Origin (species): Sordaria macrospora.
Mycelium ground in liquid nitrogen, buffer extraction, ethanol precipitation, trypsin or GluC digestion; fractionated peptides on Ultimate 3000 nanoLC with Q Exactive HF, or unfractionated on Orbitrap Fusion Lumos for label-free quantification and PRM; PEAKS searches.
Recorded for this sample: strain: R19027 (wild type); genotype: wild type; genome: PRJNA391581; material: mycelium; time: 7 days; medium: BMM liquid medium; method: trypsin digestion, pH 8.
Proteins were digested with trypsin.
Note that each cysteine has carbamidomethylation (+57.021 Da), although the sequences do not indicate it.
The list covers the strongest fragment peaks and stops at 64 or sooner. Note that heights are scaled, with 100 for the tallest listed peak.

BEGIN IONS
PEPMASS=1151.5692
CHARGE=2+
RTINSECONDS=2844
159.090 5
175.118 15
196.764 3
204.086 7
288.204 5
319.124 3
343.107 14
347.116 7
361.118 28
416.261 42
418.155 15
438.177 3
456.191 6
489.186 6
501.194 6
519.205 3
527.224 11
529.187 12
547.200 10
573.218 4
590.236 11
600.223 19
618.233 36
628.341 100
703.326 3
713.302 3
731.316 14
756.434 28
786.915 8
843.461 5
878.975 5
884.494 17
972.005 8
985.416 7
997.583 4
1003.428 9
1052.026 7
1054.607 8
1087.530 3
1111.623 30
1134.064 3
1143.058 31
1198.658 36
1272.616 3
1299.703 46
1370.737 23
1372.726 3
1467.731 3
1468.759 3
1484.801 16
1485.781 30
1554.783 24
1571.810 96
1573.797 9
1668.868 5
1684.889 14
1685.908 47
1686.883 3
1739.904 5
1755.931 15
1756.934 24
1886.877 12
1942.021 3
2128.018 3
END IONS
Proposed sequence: EACWAISNATSGGLQKPDQIR
ID confidence: 0.99
Alternative assignments: none
Modifications: only the fixed ones | Theoretical neutral mass: 2301.1172 Da | Matched intensity: 80% | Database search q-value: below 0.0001 | Taxon: Sordaria macrospora | Neutral mass: 2301.124 Da | Order not shown by the fragments: E1-C3, P17-D18
Identified fragments: 628.341 (y5), 1571.810 (y15), 1299.703 (y12), 416.261 (y3), 618.233 (b5), 1198.658 (y11), 1143.058 (p-NH3^2+), 1111.623 (y10), 756.434 (y6), 361.118 (b3), 1756.934 (y17 isotope), 1554.783 (y15-NH3), 1370.737 (y13), 600.223 (b5-H2O), 884.494 (y7), 1484.801 (y14), 1755.931 (y17), 175.118 (y1), 418.155 (int(ACW)), 1684.889 (y16), 343.107 (b3-H2O), 731.316 (b6), 529.187 (b4-H2O), 1886.877 (b18), 590.236 (a5), 547.200 (b4), 1003.428 (b9), 1054.607 (y9), 985.416 (b9-H2O), 347.116 (int(CW)), 159.090 (imm W), 288.204 (y2), 997.583 (y8), 713.302 (b6-H2O), 519.205 (a4), 2128.018 (b20), 1942.021 (y18), 319.124 (int(CW-CO)), 703.326 (a6)